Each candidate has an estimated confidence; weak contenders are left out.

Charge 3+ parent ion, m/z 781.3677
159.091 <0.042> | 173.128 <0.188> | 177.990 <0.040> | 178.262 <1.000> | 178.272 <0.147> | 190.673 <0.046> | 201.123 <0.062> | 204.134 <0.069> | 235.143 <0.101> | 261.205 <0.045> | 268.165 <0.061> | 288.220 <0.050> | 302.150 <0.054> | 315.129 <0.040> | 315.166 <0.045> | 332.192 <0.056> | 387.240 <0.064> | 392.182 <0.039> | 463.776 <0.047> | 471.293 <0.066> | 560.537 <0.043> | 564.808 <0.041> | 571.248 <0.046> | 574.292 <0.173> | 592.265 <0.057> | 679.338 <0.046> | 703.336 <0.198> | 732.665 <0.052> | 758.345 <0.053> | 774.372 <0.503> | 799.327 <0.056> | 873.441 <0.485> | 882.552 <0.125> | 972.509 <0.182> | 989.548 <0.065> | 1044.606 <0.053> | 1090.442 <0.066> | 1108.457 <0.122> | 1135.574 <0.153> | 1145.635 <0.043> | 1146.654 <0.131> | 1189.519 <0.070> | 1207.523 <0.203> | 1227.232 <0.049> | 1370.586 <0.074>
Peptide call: SLDWNAEYEVYVVAENQQGK, 99%
Modified residues: none | Elemental formula: C104H152N26O36 | Bond coverage: 10 of 19 | Observed mass: 2341.081 Da | Order not shown by the fragments: S1-L2, D3-E9, N16-Q17, G19-K20
Ions assigned: 159.091 = imm(W) | 173.128 = a2 | 201.123 = b2 | 204.134 = y2 | 315.129 = internal NAE | 315.166 = y3-NH3 | 332.192 = y3 | 392.182 = internal YEV | 574.292 = y5 | 703.336 = y6 | 774.372 = y7 | 799.327 = b7-NH3 | 873.441 = y8 | 972.509 = y9 | 1090.442 = b9-H2O | 1108.457 = b9 | 1135.574 = y10 | 1189.519 = b10-H2O | 1207.523 = b10 | 1370.586 = b11

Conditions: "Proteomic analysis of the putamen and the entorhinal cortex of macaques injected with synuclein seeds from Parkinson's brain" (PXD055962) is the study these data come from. The digestion used trypsin. Tandem mass spectra were obtained on Orbitrap Fusion Lumos by means of HCD fragmentation.